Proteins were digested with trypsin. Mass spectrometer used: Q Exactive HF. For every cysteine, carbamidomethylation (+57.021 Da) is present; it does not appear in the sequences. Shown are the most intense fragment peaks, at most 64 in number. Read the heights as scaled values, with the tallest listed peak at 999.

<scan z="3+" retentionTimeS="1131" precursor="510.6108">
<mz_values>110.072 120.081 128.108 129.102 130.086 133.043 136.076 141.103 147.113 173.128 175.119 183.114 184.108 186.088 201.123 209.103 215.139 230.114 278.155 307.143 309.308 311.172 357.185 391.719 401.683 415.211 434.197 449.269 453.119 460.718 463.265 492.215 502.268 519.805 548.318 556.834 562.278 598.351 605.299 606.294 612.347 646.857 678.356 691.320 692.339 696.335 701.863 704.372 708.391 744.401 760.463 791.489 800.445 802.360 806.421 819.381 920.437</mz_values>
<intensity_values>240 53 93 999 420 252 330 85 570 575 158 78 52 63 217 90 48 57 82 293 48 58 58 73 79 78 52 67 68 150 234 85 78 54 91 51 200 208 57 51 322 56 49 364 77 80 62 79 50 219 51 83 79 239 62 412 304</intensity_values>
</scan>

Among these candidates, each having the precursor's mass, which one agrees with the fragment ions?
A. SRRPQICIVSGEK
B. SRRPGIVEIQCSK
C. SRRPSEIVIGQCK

C, sequence SRRPSEIVIGQCK.

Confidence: 99%
Peaks accounted for:
129.10: y1-H2O
147.11: y1
130.09: y1-NH3
612.35: b11^2+
307.14: y2
133.04: immonium C(cam)
463.27: b8^2+
548.32: b10^2+
492.22: y4
696.34: b6-NH3
704.37: y6
800.45: y7-NH3
357.19: b6^2+
605.30: y5
519.81: b9^2+